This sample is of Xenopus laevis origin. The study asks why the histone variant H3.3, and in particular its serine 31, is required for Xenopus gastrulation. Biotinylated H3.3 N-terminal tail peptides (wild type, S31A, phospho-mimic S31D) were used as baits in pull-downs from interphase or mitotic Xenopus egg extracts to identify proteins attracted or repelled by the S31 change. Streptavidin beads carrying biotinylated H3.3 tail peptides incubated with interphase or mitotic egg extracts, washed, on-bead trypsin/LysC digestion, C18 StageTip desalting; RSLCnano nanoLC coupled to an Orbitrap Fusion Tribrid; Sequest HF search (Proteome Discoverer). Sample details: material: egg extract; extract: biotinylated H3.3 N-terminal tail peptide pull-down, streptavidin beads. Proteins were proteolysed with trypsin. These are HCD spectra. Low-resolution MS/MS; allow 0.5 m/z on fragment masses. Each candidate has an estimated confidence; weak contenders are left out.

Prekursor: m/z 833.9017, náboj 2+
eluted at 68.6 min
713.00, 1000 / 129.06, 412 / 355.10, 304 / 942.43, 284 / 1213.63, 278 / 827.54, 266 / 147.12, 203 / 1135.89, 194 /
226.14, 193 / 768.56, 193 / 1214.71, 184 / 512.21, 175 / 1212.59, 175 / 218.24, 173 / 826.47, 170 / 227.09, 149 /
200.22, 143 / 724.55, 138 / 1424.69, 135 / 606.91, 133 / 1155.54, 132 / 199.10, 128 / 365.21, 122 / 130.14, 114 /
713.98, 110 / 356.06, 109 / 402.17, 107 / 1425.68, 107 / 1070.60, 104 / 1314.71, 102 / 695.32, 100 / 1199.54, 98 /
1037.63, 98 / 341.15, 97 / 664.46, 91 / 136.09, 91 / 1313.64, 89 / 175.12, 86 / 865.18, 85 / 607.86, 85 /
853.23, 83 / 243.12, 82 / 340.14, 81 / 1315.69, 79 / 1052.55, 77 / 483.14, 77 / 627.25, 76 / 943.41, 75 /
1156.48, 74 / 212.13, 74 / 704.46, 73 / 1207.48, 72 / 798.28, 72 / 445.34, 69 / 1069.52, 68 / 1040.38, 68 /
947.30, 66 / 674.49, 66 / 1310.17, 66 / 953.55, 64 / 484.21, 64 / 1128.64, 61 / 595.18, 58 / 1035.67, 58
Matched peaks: y1-H2O at 129.06; y1 at 147.12; y2-H2O at 200.22; y2 at 218.24; b2 at 243.12; b3 at 340.14; y3 at 365.21; y4 at 512.21; y5 at 627.25; y11++ at 664.46; y12++ at 713.00; y13-H2O++ at 768.56; y8 at 942.43; y8 isotope at 943.41; b9 at 1040.38; y9-H2O at 1052.55; y9 at 1070.60; b10 at 1155.54; b10 isotope at 1156.48; y10 at 1199.54; y12 at 1424.69; y12 isotope at 1425.68
What it could be:
* [Acetyl]-AEPQEKSLDDFFAK | 99%
Mods: acetylation on the N-terminus
Molecular formula: C75H111N17O26
Error: +0.1 ppm
Share of listed intensity explained: 45%
Measured neutral mass: 1665.789 Da
Order taken from the database: A1-E2, S7-D9